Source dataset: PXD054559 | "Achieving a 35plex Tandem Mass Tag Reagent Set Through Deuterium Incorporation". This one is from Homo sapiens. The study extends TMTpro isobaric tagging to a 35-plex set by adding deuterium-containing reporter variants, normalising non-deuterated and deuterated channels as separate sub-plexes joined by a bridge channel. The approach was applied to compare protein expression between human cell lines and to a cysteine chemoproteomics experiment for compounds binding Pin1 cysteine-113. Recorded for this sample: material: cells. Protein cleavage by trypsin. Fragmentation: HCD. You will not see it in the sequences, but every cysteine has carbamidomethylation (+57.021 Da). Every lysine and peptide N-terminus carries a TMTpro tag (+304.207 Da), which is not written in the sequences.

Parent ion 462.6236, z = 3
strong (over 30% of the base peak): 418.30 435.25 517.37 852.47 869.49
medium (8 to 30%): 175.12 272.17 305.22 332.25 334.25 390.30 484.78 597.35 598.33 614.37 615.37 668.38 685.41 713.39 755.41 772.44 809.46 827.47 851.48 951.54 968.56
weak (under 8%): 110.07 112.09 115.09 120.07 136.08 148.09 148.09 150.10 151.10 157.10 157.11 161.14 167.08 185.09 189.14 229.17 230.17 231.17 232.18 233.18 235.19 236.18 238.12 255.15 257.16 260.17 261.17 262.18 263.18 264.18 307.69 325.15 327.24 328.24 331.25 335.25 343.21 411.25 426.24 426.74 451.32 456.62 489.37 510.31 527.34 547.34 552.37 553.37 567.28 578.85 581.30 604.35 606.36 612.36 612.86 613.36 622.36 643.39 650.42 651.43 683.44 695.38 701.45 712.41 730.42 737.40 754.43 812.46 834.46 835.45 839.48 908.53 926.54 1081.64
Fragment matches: 112.09: imm R-NH3 | 157.10: PS-CO internal | 157.11: y1-H2O | 167.08: PS-H2O internal | 175.12: y1 | 185.09: PS internal | 255.15: y2-NH3 | 272.17: y2 | 305.22: cleaved tag | 307.69: y5^2 | 343.21: y6^2 | 390.30: a1 | 411.25: y3-NH3 | 418.30: b1 | 426.24: y8-H2O^2 | 426.74: y8-NH3^2 | 435.25: y8^2 | 456.62: parent-H2O^3 | 484.78: y9^2 | 489.37: a2 | 510.31: y4-NH3 | 517.37: b2 | 527.34: y4 | 597.35: y5-NH3 | 598.33: PSASVR internal | 614.37: y5 | 668.38: y6-NH3 | 683.44: b4-H2O | 685.41: y6 | 701.45: b4 | 754.43: y7-H2O | 755.41: y7-NH3 | 772.44: y7 | 851.48: y8-H2O | 852.47: y8-NH3 | 869.49: y8 | 951.54: y9-NH3 | 968.56: y9
Peptide matches:
1. LVPSASVRPR	99%
Monoisotopic mass: 1384.8475 Da
Error: +1.0 ppm
Explained intensity: 65%
Bond coverage: 8 of 9
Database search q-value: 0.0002
Measured neutral mass: 1384.849 Da
Order not shown by the fragments: V7-R8